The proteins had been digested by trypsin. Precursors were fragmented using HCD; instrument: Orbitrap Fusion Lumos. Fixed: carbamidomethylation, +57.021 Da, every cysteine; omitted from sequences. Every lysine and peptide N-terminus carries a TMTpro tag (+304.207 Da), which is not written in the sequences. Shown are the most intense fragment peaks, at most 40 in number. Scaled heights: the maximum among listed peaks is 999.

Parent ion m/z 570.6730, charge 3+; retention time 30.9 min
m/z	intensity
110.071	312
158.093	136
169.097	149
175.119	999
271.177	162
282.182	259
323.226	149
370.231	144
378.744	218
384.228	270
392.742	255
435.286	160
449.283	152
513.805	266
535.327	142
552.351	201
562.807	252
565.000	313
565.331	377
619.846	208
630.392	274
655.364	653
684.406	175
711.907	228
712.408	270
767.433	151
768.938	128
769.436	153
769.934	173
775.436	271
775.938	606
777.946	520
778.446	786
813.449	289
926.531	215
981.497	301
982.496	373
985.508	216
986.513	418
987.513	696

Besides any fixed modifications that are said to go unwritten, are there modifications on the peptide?
No, nothing to report.

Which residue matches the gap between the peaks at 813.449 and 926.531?
Gap: 113.082 | Match: leucine or isoleucine (L/I) | Residue mass: 113.084

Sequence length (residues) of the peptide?
The peptide has 12 residues.

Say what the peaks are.
175.119 y1, 684.406 y6, 813.449 y7, 926.531 y8, 392.742 b4++, 449.283 b5++, 513.805 b6++, 619.846 b8++, 655.364 b9++, 711.907 b10++, 158.093 y1-NH3, 271.177 y2-NH3, 552.351 y5-NH3, 630.392 b3-NH3, 384.228 b4-NH3++, 562.807 b7-NH3++, 565.000 parent-NH3+++, 169.097 int(PA), 282.182 int(PAL), 110.071 imm H, 565.331 parent-NH3+++ M+1, 712.408 b10++ M+1

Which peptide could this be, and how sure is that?
#1 RVSHIEDPALIR (near certain, 99%)

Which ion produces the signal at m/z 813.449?
The m/z 813.449 peak is y7, meaning the last 7 residues (EDPALIR), charge 1+.

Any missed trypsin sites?
Yes, 1; the enzyme did not cut after R1.